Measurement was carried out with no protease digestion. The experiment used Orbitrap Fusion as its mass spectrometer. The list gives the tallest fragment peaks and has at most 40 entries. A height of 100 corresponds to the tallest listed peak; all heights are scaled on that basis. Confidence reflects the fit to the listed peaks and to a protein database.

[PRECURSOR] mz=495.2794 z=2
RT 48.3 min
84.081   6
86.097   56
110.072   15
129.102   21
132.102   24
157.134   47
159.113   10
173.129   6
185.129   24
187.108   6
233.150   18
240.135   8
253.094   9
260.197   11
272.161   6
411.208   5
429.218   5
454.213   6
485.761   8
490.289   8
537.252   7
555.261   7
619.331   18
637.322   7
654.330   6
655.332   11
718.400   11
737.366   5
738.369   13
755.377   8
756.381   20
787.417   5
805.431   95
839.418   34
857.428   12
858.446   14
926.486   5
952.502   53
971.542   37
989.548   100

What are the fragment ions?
{"parent": 989.55, "y7": 805.43, "Imm-L/I": 86.10, "a2": 157.13, "b2": 185.13, "y1": 132.10, "y5": 619.33, "y6": 718.40, "y2": 260.20, "int(SV-CO)": 159.11, "y4": 490.29, "b3": 272.16, "Imm-K-NH3": 84.08, "int(SV)": 187.11, "y7-H2O": 787.42}

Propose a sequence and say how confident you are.
ALSVETEKL
Conf.: 0.99
Also possible: none close

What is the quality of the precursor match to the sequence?
The computed m/z is 495.2793; the error is therefore +0.2 ppm.

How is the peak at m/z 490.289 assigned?
The peak at m/z 490.289 is assigned to y4, which represents the last 4 residues (TEKL), charge 1+.

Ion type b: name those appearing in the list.
b2 and b3.

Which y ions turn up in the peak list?
y1, y2, y4, y5, y6 and y7.